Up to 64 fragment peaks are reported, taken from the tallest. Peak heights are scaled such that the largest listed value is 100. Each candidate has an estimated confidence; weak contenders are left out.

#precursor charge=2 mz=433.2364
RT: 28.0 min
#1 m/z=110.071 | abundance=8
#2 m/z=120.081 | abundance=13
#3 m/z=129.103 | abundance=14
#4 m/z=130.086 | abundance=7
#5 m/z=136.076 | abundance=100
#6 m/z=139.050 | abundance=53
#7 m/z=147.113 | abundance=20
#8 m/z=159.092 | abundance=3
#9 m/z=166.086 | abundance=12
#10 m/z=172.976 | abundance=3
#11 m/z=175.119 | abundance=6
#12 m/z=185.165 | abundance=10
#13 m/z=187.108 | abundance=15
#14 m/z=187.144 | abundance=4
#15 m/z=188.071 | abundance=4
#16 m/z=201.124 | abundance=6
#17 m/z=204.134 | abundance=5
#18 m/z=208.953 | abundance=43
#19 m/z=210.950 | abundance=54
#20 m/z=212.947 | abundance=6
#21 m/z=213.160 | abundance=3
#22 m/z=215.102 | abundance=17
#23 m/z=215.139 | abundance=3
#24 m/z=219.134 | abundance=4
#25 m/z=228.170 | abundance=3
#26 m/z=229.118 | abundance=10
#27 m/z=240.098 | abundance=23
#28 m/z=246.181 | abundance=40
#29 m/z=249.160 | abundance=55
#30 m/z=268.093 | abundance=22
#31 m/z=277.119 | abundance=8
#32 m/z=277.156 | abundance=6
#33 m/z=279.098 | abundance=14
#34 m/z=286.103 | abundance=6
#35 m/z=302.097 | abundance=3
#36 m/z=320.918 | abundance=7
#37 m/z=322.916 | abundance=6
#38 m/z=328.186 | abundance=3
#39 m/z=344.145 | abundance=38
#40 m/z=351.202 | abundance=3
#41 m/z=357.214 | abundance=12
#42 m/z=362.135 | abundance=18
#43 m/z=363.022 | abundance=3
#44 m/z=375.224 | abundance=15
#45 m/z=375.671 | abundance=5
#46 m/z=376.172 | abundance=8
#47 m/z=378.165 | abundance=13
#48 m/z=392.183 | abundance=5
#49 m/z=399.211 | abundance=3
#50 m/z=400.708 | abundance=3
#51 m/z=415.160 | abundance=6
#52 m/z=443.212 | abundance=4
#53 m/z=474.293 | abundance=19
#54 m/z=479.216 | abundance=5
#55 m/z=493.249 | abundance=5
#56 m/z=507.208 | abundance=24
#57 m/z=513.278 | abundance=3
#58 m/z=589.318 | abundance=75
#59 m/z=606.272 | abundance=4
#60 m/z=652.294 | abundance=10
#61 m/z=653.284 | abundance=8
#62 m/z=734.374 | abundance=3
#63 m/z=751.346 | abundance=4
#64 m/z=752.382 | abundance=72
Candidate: LYDVEVK (99%)
Mods: none; Theoretical neutral mass: 864.4593 Da; Precursor mass error: -1.2 ppm; Matched intensity: 60%; Bonds covered: 6 of 6; From protein: tRNA (34-2'-O)-methyltransferase regulator WDR6 (WDR6, Q9NNW5); Residues: 373-379; Species: Homo sapiens; Neutral mass: 864.458 Da; Termini: one end was not made by the enzyme
Fragment ions: 129.103 is y1-H2O+, 130.086 is y1-NH3+, 136.076 is immonium Y, 147.113 is y1+, 187.108 is internal-DV-CO, 201.124 is internal-VE-CO, 215.102 is internal-DV, 228.170 is y2-H2O+, 229.118 is internal-VE, 246.181 is y2+, 249.160 is a2+, 277.156 is b2+, 279.098 is internal-YD, 328.186 is internal-VEV, 344.145 is internal-DVE, 357.214 is y3-H2O+, 375.224 is y3+, 378.165 is internal-YDV, 392.183 is b3+, 443.212 is internal-DVEV, 474.293 is y4+, 507.208 is internal-YDVE, 589.318 is y5+, 734.374 is y6-H2O+, 752.382 is y6+

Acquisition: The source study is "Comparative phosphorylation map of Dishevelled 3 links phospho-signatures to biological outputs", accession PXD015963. Species of origin: Homo sapiens. Sample conditions: strain: HEK293T; material: cells, anti-FLAG immunoprecipitate (DVL3 gel band); genotype: FLAG-DVL3 overexpression; treatment: TTBK2 co-expression; extract: unenriched digest. Proteins were subjected to digestion with trypsin. Note that the data were acquired on LTQ Orbitrap Elite with HCD fragmentation.